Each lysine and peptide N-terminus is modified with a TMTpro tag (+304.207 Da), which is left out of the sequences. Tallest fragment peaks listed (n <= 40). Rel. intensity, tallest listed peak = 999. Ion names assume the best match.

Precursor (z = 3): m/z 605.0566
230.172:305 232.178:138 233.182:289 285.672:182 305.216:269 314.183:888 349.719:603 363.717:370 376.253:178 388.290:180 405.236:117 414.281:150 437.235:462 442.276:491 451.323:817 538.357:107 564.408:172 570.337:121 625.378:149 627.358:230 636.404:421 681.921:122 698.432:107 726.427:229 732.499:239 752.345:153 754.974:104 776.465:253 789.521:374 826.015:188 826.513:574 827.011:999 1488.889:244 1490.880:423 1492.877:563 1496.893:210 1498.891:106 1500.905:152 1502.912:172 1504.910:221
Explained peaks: 305.216 = tag ion; 376.253 = b1; 451.323 = y1; 564.408 = y2; 625.378 = b7^2; 681.921 = b8^2; 732.499 = y4; 789.521 = y5
Candidate: ASEKGPALK (prob. 99%)
Modifications: only the fixed ones
Elemental formula: C63[13C]21H144N14[15N]6O22
Error: +10.4 ppm
Matched intensity: 19%
Protein's organism: Mus musculus
Neutral mass: 1812.148 Da
Order not fixed by the main ion series: S2-K4, P6-A7

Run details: The sample under study is from Mus musculus. The peptides result from digestion with trypsin. Acquisition details: instrument Orbitrap Exploris 480, fragmentation HCD.